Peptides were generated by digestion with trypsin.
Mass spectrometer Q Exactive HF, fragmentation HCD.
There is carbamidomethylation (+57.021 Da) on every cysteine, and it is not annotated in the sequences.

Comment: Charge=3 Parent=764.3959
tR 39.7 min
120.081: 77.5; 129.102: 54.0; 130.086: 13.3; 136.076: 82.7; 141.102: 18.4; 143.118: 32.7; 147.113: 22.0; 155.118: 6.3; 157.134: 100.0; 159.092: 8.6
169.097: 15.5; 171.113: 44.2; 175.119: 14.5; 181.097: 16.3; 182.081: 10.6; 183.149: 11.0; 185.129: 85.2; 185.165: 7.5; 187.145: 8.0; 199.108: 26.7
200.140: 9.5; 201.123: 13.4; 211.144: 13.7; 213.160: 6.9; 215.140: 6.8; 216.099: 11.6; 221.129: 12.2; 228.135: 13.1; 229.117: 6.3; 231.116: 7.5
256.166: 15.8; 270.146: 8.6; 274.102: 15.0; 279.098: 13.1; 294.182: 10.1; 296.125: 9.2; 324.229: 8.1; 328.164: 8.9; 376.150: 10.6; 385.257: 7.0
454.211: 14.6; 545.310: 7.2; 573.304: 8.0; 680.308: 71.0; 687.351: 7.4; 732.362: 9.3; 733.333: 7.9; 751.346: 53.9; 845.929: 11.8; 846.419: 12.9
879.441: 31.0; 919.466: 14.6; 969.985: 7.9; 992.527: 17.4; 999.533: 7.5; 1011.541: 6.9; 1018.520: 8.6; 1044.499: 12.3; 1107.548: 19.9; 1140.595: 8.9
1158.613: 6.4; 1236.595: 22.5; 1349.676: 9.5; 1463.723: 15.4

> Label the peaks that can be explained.
120.08 -> imm. F, 129.10 -> y1-H2O, 130.09 -> y1-NH3, 141.10 -> int AP-CO, 143.12 -> int GI-CO, 147.11 -> y1, 157.13 -> a2, 169.10 -> int AP, 171.11 -> int GI, 181.10 -> int PT-H2O, 185.13 -> b2, 199.11 -> int PT, 200.14 -> int KA, 201.12 -> int DI-CO, 228.14 -> int IN, 229.12 -> int DI, 256.17 -> b3, 270.15 -> int APT, 294.18 -> y2, 454.21 -> y3, 573.30 -> int PTFGGI, 680.31 -> y5, 732.36 -> y12++, 733.33 -> y6-H2O, 751.35 -> y6, 845.93 -> y15++, 879.44 -> y7, 919.47 -> y16++, 969.99 -> y17++, 992.53 -> y8, 1018.52 -> y18++, 1107.55 -> y9, 1236.60 -> y10, 1349.68 -> y11, 1463.72 -> y12

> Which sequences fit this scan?
AIAPTFGGINLEDIKAPECFK, probability 0.99

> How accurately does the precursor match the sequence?
From the calculated m/z, 764.3962, an error of -0.4 ppm follows.

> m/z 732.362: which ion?
m/z 732.362 corresponds to y12++, i.e. the last 12 residues (NLEDIKAPECFK), charge 2+.